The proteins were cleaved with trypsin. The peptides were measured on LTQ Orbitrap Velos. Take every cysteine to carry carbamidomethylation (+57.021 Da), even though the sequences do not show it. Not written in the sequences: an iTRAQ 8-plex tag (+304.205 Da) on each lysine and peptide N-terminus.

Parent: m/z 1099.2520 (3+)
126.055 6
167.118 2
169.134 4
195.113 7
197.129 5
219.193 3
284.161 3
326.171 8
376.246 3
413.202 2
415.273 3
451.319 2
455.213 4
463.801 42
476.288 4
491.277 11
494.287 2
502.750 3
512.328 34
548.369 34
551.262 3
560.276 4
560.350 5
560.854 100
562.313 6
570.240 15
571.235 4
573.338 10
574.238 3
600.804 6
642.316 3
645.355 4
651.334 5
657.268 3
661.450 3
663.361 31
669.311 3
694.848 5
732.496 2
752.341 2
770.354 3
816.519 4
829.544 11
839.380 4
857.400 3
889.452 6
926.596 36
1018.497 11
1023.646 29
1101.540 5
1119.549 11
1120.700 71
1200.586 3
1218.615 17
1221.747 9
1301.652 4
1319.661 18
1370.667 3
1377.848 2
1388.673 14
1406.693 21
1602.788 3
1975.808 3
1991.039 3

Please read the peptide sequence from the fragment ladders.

Precursor record: m/z 1099.2520 | charge 3+ | neutral mass 3294.734 Da.

y ladder from the C-terminus, baseline water + proton = 19.018:
y1 451.319: +432.301 = K(+304.21)
y2 548.369: +97.050 = P
y3 661.450: +113.081 = L/I
y4 732.496: +71.046 = A
y5 829.544: +97.048 = P
y6 926.596: +97.052 = P
y7 1023.646: +97.050 = P
y8 1120.700: +97.054 = P
y9 1221.747: +101.047 = T
Step from the final y ion to the whole peptide (MH+): 2073.99 = an unread stretch

b ladder (N-terminus first), start = proton (1.007):
b1 376.246: +375.239 = A with the terminal +304.21
b2 491.277: +115.031 = D
b3 562.313: +71.036 = A
b4 663.361: +101.048 = T
b6 889.452: +226.091 = tentatively E + P, order unknown
b7 1018.497: +129.045 = E
b8 1119.549: +101.052 = T
b9 1218.615: +99.066 = V
b10 1319.661: +101.046 = T
b11 1406.693: +87.032 = S

The complement of y 1221.747 lies 668.31 from b 1406.693: an unread stretch

The steps fix ADAT<226.091>ETVTS<668.31>TPPPPALPK, where a mass stands for residues that they leave open. Mass does not tell L from I, so L stands for either.

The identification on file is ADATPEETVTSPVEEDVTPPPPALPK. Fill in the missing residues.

The gap of 226.091 is PE, calculated 226.095.
The gap of 668.31 is PVEEDV, calculated 668.302.
Calculated mass 3294.733 Da; observed 3294.734 Da.

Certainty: very strong, 99%
Peaks accounted for: 560.854 = y8++ | 1120.700 = y8+ | 463.801 = y6++ | 926.596 = y6+ | 548.369 = y2+ | 512.328 = y7++ | 663.361 = b4+ | 1023.646 = y7+ | 1406.693 = b11+ | 1319.661 = b10+ | 1218.615 = b9+ | 570.240 = int PVEED | 1388.673 = b11-H2O+ | 829.544 = y5+ | 1119.549 = b8+ | 1018.497 = b7+ | 491.277 = b2+ | 573.338 = int PPPPAL | 1221.747 = y9+ | 326.171 = int PVE | 195.113 = int PP | 562.313 = b3+ | 889.452 = b6+ | 1101.540 = b8-H2O+ | 197.129 = int PV | 645.355 = b4-H2O+ | 455.213 = int PVEE | 476.288 = int PPPAL | 169.134 = int PV-CO | 1301.652 = b10-H2O+ | 669.311 = int PVEEDV | 415.273 = y5++ | 284.161 = int SPV | 376.246 = b1+ | 661.450 = y3+ | 167.118 = int PP-CO | 451.319 = y1+ | 732.496 = y4+ | 413.202 = int SPVE